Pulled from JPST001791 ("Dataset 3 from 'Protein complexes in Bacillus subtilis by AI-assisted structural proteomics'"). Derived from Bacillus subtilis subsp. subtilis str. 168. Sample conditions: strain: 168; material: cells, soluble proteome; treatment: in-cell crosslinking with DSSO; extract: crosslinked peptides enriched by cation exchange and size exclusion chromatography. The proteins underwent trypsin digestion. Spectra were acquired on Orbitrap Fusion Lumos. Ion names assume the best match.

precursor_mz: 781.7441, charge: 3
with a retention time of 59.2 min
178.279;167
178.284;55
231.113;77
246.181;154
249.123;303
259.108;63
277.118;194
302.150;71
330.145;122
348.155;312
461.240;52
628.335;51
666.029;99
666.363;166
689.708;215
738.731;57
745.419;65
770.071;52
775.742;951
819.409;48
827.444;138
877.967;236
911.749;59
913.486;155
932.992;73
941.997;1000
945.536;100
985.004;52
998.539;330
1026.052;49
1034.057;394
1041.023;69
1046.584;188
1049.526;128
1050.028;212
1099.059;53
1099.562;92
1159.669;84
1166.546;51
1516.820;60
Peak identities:
246.181: y(2)+ +VK
745.419: y(6)+
945.536: y(8)+ +SL
1046.584: y(9)+ +T
1159.669: y(10)+ +I
1516.820: y(13)+ +EEV
827.444: y(14)++ +H
877.967: y(15)++ +T
913.486: y(16)++ +A
941.997: y(17)++ +G
998.539: y(18)++ +L
666.029: y(18)+++
1034.057: y(19)++ +A
689.708: y(19)+++
738.731: y(20)+++ +F
277.118: b(2)+ +EF
348.155: b(3)+ +A
461.240: b(4)+ +L
985.004: b(18)++
1049.526: b(19)++ +E
1099.059: b(20)++ +V
932.992: y(17)-H2O++
259.108: b(2)-H2O+
330.145: b(3)-H2O+
1166.546: b(11)-H2O+
249.123: a(2)+
775.742: prec-H2O+++
666.363: y(18)+++ M+1
1050.028: b(19)++ M+1
1099.562: b(20)++ M+1
Sequence: EFALGATHEEVITSLVRDEVK
Assignment confidence: firm, 99%
PTMs: none
Formula: C103H167N27O35
Error: -0.6 ppm
Intensity explained: 90%
Bonds covered: 15 of 20
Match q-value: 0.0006
Protein: Proline--tRNA ligase (proS, O31755)
Protein positions: 103-123
Species: Bacillus subtilis
Observed mass: 2342.210 Da